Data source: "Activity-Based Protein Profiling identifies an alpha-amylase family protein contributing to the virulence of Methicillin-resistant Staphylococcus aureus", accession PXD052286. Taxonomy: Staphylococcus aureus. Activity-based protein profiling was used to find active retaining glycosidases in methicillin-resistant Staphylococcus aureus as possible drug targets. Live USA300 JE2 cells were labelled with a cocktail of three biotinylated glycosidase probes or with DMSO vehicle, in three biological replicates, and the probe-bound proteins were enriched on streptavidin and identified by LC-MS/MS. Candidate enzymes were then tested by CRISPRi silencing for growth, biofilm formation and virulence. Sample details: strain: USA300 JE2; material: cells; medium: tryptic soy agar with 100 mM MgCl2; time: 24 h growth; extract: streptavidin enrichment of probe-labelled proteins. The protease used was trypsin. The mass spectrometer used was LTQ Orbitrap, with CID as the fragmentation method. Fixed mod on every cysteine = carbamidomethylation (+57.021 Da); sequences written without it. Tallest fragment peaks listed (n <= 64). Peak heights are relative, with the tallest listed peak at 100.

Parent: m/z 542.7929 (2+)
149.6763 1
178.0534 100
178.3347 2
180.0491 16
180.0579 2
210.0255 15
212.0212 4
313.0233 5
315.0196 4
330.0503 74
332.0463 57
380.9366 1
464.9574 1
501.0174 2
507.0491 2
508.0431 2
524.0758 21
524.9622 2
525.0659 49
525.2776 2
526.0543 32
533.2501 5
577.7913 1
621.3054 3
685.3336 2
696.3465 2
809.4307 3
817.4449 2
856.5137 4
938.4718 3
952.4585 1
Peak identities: 809.4307 = b7, 938.4718 = b8, 817.4449 = y7, 696.3465 = b6
Potential peptides:
1) (pyro)-QRPYPALEK (confidence 90%)
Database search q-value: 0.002; Precursor neutral mass: 1083.571 Da; Residues the ladder does not order: Q1-R2, P3-A6